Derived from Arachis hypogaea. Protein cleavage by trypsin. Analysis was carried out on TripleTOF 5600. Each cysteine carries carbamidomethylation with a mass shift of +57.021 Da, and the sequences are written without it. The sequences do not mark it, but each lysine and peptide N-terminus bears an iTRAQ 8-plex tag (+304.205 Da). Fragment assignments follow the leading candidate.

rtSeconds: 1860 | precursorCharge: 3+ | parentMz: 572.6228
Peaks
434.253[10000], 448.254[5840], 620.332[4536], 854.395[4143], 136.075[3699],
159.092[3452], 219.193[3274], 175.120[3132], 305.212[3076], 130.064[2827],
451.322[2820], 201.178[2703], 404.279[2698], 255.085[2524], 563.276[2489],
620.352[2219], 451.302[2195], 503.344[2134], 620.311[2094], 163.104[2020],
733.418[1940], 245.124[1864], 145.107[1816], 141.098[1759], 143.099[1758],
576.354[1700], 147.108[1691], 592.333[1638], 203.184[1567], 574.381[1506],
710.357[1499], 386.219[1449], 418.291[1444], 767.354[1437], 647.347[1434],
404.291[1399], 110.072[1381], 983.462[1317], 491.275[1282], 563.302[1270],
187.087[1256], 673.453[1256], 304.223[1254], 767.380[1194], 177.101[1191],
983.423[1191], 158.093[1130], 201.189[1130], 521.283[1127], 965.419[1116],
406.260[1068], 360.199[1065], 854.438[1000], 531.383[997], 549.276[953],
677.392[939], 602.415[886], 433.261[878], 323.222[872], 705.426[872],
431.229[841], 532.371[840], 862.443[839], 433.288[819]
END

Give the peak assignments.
{"y(1)": 175.120, "y(4)": 448.254, "y(5)": 563.276, "y(6)": 710.357, "y(7)": 767.380, "y(8)": 854.395, "y(9)": 983.462, "b(1)": 434.253, "b(2)": 620.332, "b(3)": 733.418, "y(1)-NH3": 158.093, "y(2)-NH3": 245.124, "y(4)-NH3": 431.229, "y(9)-H2O": 965.419, "a(1)": 406.260, "a(2)": 592.333, "a(3)": 705.426, "W immonium": 159.092, "intact tag": 305.212}

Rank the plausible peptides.
EWLESGFDSVSR
Reliability: confident

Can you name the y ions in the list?
y1, y4, y5, y6, y7, y8 and y9.